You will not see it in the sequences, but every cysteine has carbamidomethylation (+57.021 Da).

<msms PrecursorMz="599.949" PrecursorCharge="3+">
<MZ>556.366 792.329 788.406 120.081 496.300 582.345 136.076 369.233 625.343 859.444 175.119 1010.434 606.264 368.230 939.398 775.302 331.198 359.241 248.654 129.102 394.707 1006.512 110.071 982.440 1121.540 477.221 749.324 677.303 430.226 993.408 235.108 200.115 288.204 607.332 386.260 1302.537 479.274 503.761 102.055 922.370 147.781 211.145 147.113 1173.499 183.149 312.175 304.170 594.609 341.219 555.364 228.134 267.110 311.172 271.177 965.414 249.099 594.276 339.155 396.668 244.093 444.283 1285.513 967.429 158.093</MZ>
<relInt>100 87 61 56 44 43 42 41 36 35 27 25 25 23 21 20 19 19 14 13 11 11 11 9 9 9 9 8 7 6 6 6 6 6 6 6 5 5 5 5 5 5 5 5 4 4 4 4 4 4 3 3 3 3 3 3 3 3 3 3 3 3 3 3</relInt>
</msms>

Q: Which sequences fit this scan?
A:
- [Acetyl]-RYN[Deamidated]EADFAYEHALR, highly likely, 90%

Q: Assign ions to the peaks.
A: 175.119 y1, 288.204 y2, 359.241 y3, 496.300 y4, 248.654 y4++, 625.343 y5, 788.406 y6, 394.707 y6++, 859.444 y7, 430.226 y7++, 1006.512 y8, 503.761 y8++, 1121.540 y9, 792.329 b6, 396.668 b6++, 939.398 b7, 1010.434 b8, 1173.499 b9, 1302.537 b10, 158.093 y1-NH3, 271.177 y2-NH3, 479.274 y4-NH3, 607.332 y5-H2O, 304.170 y5-H2O++, 775.302 b6-NH3, 922.370 b7-NH3, 993.408 b8-NH3, 1285.513 b10-NH3, 982.440 a8, 594.276 parent-NH3+++, 235.108 internal AY, 249.099 internal EH-H2O, 267.110 internal EH, 102.055 immonium E, 110.071 immonium H, 120.081 immonium F, 136.076 immonium Y, 594.609 parent-NH3+++ isotope

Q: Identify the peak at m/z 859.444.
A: At m/z 859.444: y7, corresponding to the last 7 residues (AYEHALR), charge 1+.